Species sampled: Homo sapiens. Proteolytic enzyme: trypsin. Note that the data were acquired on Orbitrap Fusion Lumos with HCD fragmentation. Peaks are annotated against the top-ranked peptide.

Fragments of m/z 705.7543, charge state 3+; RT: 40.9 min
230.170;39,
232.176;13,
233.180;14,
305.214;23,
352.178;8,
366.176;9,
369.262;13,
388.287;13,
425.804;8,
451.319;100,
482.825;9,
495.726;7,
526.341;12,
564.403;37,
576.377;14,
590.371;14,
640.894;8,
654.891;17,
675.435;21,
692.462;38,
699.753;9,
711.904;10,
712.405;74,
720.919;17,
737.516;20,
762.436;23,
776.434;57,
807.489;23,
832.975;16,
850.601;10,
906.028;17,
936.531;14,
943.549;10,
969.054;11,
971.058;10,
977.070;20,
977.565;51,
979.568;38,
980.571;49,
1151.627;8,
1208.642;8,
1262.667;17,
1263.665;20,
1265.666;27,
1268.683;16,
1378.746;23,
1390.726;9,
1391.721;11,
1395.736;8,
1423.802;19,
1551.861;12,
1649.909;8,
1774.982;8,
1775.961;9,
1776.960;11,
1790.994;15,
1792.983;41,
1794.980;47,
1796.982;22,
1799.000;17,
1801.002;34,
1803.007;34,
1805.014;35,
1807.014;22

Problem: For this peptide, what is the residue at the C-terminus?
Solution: Lysine, written K.

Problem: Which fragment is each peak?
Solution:
305.214: intact tag
369.262: b1^2
425.804: b2^2
451.319: y1
482.825: b4^2
526.341: b5^2
564.403: y2
590.371: b6^2
654.891: b7^2
675.435: y3-NH3
692.462: y3
699.753: p-H2O^3
712.405: b8^2
737.516: b1
776.434: b9^2
807.489: y4
832.975: b10^2
850.601: b2
936.531: y5
1151.627: y7
1208.642: y8
1265.666: y9
1378.746: y10
1423.802: b8
1551.861: b9

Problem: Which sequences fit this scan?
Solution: (+304.21)-K(+304.21)LGGSQEDQIK(+304.21)
Match confidence: almost certain, 99%

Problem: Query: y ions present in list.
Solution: y1, y2, y3, y4, y5, y7, y8, y9 and y10.